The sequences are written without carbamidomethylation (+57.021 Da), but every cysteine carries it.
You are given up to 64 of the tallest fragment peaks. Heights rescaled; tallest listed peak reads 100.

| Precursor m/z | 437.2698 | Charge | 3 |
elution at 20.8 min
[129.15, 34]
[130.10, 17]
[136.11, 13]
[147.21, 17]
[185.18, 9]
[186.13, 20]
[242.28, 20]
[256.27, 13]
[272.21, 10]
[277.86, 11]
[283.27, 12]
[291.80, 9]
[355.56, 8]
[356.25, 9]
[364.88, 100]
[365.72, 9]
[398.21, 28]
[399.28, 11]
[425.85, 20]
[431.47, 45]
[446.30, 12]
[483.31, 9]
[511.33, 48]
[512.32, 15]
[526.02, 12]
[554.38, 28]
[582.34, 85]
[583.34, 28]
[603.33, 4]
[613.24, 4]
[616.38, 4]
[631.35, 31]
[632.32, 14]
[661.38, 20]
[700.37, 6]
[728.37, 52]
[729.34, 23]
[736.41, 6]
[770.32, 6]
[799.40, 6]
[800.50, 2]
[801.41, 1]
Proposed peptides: {"QRILAPGKEGIK": "99%"}
Formula: C58H104N18O16; Calculated mass: 1308.7878 Da; Explained intensity: 76%; Bonds covered: 8 of 11; Source protein: Vesicular glutamate transporter 2 (Slc17a6, Q8BLE7); Taxon: Mus musculus; Precursor neutral mass: 1308.788 Da; Order taken from the database: Q1-I3, E9-G10
Annotation:
[129.15, 34] "y1-H2O+"
[130.10, 17] "none"
[136.11, 13] "none"
[147.21, 17] "y1+"
[185.18, 9] "none"
[186.13, 20] "none"
[242.28, 20] "none"
[256.27, 13] "b4++"
[272.21, 10] "none"
[277.86, 11] "none"
[283.27, 12] "none"
[291.80, 9] "b5++"
[355.56, 8] "y7-H2O++"
[356.25, 9] "none"
[364.88, 100] "y7++"
[365.72, 9] "none"
[398.21, 28] "b3+"
[399.28, 11] "b3+ 13C"
[425.85, 20] "none"
[431.47, 45] "precursor-H2O+++"
[446.30, 12] "y4+"
[483.31, 9] "a4+"
[511.33, 48] "b4+"
[512.32, 15] "b4+ 13C"
[526.02, 12] "b10++"
[554.38, 28] "a5+"
[582.34, 85] "b5+ or b11++"
[583.34, 28] "none"
[603.33, 4] "none"
[613.24, 4] "none"
[616.38, 4] "none"
[631.35, 31] "y6+"
[632.32, 14] "y6+ 13C"
[661.38, 20] "b6-H2O+"
[700.37, 6] "none"
[728.37, 52] "y7+"
[729.34, 23] "y7+ 13C"
[736.41, 6] "b7+"
[770.32, 6] "none"
[799.40, 6] "y8+"
[800.50, 2] "y8+ 13C"
[801.41, 1] "none"

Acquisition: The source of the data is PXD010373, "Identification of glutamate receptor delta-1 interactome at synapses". The sample is from Mus musculus. The study maps proteins that bind the glutamate receptor delta-1 (GluD1) at developing synapses, to explain how it organises inhibitory synapses. GluD1 was immunoprecipitated from synaptic membrane fractions of postnatal day 15 mouse brains in three independent replicates, each compared with a control pull-down using total rabbit IgG. Digest: trypsin. Fragmentation was carried out by HCD, with Orbitrap Fusion Lumos as the instrument. Low-resolution MS/MS; allow 0.5 m/z on fragment masses.